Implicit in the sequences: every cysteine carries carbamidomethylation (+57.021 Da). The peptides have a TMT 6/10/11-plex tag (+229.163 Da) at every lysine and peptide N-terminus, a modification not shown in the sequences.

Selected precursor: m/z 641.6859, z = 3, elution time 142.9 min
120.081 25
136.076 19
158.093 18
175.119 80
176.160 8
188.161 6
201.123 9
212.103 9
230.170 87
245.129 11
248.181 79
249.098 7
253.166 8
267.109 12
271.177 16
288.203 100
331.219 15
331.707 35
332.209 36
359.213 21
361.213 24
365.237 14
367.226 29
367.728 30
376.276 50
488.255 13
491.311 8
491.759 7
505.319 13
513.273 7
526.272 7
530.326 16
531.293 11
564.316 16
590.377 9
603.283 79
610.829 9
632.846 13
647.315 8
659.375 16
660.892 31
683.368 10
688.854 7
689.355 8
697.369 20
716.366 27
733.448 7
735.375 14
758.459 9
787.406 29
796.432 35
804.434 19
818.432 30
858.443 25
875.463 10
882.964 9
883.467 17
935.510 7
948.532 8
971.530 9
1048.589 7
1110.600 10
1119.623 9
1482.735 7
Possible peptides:
  EEDLAALRHEIELR (0.99)
PTMs: only the fixed ones | Chemical formula: C80[13C]4H140N23[15N]O27 | Theoretical neutral mass: 1922.0424 Da | Intensity explained: 57% | Bond coverage: 12 of 13 | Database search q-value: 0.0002 | From protein: Dynamin-like GTPase OPA1, mitochondrial (OPA1, O60313) | Residues: 353-366 | Organism: Homo sapiens | Observed mass: 1922.036 Da
Fragment ions:
288.203,y2
230.170,tag ion
175.119,y1
603.283,b3
796.432,y6
660.892,y11²⁺
818.432,b12²⁺
787.406,b5
716.366,b4
858.443,b6
359.213,b1
697.369,b10²⁺
158.093,y1-NH3
530.326,y4
564.316,b8²⁺
659.375,y5
271.177,y2-NH3
331.219,a1
632.846,b9²⁺
488.255,b2
267.109,int(HE)
1110.600,b8-NH3
1119.623,y9-NH3
971.530,b7
689.355,b10-NH3²⁺ iso1
1048.589,y8-NH3
688.854,b10-NH3²⁺
249.098,int(HE-H2O)
935.510,y7-NH3

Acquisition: The sample was prepared from Homo sapiens. Experimental condition: material: lung tissue; clinical group: never-smoker lung adenocarcinoma without EGFR or ALK alteration; extract: tryptic peptides, high-pH reversed-phase fraction, global proteome; fraction: 17. The proteins had been digested by trypsin. Peptides were fragmented with HCD and the spectra were recorded on Q Exactive.